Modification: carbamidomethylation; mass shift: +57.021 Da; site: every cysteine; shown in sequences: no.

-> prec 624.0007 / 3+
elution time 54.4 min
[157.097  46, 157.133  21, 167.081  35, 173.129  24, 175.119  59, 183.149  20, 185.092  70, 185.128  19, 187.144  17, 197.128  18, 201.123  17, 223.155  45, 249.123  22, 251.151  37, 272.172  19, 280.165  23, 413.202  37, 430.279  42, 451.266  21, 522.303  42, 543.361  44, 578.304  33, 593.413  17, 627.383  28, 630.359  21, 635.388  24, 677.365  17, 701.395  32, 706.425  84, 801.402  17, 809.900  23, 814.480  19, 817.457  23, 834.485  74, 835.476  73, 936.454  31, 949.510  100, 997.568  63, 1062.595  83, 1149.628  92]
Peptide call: NHLNVVSDGVEALAYLR [99%]
Formula: C82H132N24O26; Mass error: +3.1 ppm; Matched intensity: 25%; Backbone bonds with an ion: 8 of 16; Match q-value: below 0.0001; Taxon: Frankia alni; Observed mass: 1868.980 Da; Order not shown by the fragments: N1-V5, V6-G9, Y15-L16
Fragment matches:
175.119 → y1
451.266 → y3
522.303 → y4
635.388 → y5
706.425 → y6
835.476 → y7
578.304 → b5
936.454 → b9
817.457 → y7-H2O
Likely interfering peptide: AITFLAGEVGIR, 2+, precursor 623.86. Ions: b2 185.128, y6 630.359, y7 701.395, y8 814.480, y10 1062.595

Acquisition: Sample species: Frankia alni ACN14a. Experimental condition: strain: ACN14a. Enzyme: trypsin. Measurements were performed with Q Exactive as the instrument.